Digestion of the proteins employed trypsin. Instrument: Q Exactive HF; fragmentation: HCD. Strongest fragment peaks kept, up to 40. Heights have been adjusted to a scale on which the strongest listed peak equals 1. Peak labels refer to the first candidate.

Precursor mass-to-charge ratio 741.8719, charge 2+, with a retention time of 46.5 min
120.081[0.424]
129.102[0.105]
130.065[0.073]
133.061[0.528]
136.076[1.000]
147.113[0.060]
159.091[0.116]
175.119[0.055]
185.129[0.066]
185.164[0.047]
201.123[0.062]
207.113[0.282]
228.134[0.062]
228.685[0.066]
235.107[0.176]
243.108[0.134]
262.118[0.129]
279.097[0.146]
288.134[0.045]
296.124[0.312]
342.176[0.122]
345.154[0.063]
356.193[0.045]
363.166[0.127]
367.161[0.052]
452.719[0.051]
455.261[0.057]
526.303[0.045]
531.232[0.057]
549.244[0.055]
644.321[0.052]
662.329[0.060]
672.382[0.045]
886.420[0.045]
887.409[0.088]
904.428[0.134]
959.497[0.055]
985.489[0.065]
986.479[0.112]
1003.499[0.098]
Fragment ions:
| m/z | ion |
|---|---|
| 120.081 | F immonium |
| 133.061 | y1 |
| 136.076 | Y immonium |
| 159.091 | W immonium |
| 185.129 | int IA |
| 207.113 | int AY-CO |
| 228.134 | int IN |
| 235.107 | int AY |
| 243.108 | int NQ |
| 262.118 | b2 |
| 279.097 | y2-NH3 |
| 288.134 | int TW |
| 296.124 | y2 |
| 342.176 | int NQV |
| 345.154 | b3-H2O |
| 356.193 | int INQ |
| 363.166 | b3 |
| 367.161 | y3 |
| 455.261 | int INQV |
| 531.232 | b4-H2O |
| 549.244 | b4 |
| 644.321 | b5-H2O |
| 662.329 | b5 |
| 886.420 | b7-H2O |
| 887.409 | b7-NH3 |
| 904.428 | b7 |
| 985.489 | b8-H2O |
| 986.479 | b8-NH3 |
| 1003.499 | b8 |
Best match: FNTWINQVIAYN
Certainty: 99%
Lower-ranked matches: nothing close
PTMs: none; Mass error: -0.7 ppm; Matched intensity: 88%; Bond coverage: 9 of 11; Order not fixed by the main ion series: F1-N2, N6-Q7